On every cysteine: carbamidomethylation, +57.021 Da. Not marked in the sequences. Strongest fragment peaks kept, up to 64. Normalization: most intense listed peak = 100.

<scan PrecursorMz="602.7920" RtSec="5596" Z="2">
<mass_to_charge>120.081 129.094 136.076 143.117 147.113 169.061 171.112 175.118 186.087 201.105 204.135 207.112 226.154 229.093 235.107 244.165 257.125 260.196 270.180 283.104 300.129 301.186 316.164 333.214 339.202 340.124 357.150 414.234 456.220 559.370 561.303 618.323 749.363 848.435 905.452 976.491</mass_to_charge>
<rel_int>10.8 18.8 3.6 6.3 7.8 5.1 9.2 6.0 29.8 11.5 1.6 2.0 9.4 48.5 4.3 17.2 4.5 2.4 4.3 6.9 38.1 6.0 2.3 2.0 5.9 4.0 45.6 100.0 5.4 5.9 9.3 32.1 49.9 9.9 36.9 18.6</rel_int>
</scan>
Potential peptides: {"[Carbamyl]-GQAGVMGFP[Oxidation]GPK": "high"}
Calculated monoisotopic mass: 1203.5706 Da
Precursor error: -1.0 ppm
From protein: Collagen alpha-1(I) chain (COL1A1, P02452)
Location: 575-586
Taxon: Homo sapiens
Neutral mass: 1203.569 Da
Order not shown by the fragments: G1-Q2
Ion assignments: 120.08 (immonium F); 147.11 (y(1)); 226.15 (y(2)-H2O); 229.09 (b(2)); 244.17 (y(2)); 257.13 (int. QAG); 283.10 (b(3)-NH3); 300.13 (b(3)); 301.19 (y(3)); 340.12 (b(4)-NH3); 357.15 (b(4)); 414.23 (y(4)); 456.22 (b(5)); 561.30 (y(5)); 618.32 (y(6)); 749.36 (y(7)); 848.44 (y(8)); 905.45 (y(9)); 976.49 (y(10))

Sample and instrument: The sample material stems from Homo sapiens. Proteins were cut into peptides with trypsin. Measurements were performed with Q Exactive as the instrument.